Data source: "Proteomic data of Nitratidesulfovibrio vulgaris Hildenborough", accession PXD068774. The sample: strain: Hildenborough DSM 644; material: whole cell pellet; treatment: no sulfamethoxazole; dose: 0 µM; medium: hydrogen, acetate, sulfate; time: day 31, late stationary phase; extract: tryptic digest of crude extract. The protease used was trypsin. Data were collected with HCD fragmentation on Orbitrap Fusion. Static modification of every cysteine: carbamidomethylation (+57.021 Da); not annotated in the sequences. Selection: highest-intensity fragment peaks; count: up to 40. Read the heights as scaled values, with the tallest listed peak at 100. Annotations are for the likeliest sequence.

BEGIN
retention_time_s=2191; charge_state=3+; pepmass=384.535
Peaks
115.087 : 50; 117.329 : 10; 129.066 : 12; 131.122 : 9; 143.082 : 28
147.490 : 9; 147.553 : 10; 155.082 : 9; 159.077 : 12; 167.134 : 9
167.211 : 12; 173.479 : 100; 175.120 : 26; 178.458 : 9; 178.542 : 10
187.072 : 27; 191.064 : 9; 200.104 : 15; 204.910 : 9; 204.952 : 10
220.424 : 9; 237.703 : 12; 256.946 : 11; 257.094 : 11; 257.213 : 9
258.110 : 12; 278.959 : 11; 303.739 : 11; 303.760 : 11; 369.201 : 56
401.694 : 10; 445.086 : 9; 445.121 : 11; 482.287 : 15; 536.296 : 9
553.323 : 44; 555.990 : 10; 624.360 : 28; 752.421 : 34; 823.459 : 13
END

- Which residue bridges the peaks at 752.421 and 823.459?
  The distance between the peaks is 71.038, which fits the residue mass of alanine (A), 71.037.

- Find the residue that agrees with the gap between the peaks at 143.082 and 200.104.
  Between the peaks lies a gap of 57.022, matching glycine (G), for which the residue mass is 57.021.

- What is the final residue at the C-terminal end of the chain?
  The residue is arginine (R).

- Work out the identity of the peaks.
  y1 +R: 175.12
y3 +GH: 369.20
y4 +I: 482.29
y5 +A: 553.32
y6 +A: 624.36
y8 +GA: 752.42
y9 +A: 823.46
b2 +AA: 143.08
b3 +G: 200.10
y5-NH3: 536.30
a2: 115.09
internal-AG: 129.07
internal-GE-CO: 159.08
internal-GE: 187.07
internal-AGE: 258.11

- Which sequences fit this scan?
  AAGEAGAAAIGHR, 99%

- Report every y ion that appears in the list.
  y1, y3, y4, y5, y6, y8 and y9.

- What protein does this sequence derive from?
  Bifunctional chorismate mutase/prephenate dehydratase (DVU_0462, Q72EV6), residues 235 to 247.

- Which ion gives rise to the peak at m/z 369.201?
  m/z 369.201 represents y3, namely the last 3 residues (GHR), charge 1+.